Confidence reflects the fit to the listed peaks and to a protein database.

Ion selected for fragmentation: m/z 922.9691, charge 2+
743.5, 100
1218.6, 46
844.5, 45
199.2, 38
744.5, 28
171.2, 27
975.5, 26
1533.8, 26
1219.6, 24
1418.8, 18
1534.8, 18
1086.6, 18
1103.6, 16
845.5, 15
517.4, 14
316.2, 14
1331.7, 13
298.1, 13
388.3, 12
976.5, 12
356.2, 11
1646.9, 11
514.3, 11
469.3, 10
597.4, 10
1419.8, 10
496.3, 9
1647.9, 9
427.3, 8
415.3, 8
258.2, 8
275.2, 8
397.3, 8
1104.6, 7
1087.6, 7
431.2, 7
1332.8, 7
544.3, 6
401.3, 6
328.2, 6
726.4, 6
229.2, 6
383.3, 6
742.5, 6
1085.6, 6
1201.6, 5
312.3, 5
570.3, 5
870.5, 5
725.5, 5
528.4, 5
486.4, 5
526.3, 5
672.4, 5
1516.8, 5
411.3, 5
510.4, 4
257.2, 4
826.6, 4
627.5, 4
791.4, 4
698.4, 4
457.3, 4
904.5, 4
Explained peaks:
275.2 → y2 +QK
388.3 → y3 +L
517.4 → y4 +E
743.5 → y6 +PE
844.5 → y7 +T
975.5 → y8 +M
1103.6 → y9 +Q
1218.6 → y10 +D
1331.7 → y11 +L
1418.8 → y12 +S
1533.8 → y13 +D
1646.9 → y14 +I
199.2 → b2 +VV
312.3 → b3 +I
427.3 → b4 +D
514.3 → b5 +S
627.5 → b6 +L
742.5 → b7 +D
870.5 → b8 +Q
257.2 → y2-H2O
258.2 → y2-NH3
726.4 → y6-NH3
826.6 → y7-H2O
1086.6 → y9-NH3
1201.6 → y10-NH3
1516.8 → y13-NH3
496.3 → b5-H2O
171.2 → a2
486.4 → a5
744.5 → y6 isotope
845.5 → y7 isotope
976.5 → y8 isotope
1087.6 → y9-NH3 isotope
1104.6 → y9 isotope
1219.6 → y10 isotope
1332.8 → y11 isotope
1419.8 → y12 isotope
1534.8 → y13 isotope
1647.9 → y14 isotope
Candidate peptides:
1. VVIDSLDQMTPEELQK [0.99]
PTMs: none
Chemical formula: C79H133N19O29S
Calculated mass: 1843.9237 Da
Bonds covered: 12 of 15
Observed mass: 1843.924 Da

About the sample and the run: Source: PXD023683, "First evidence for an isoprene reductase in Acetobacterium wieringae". Conditions of this sample: organism: enrichment culture (Acetobacterium wieringae and Comamonas sp.); material: cells; medium: H2/bicarbonate minimal medium; treatment: no isoprene; time: 10 days. The enzyme used for digestion was trypsin. Spectra were acquired by HCD fragmentation; the instrument was Orbitrap Fusion Lumos. Fragment tolerance: 0.5 m/z.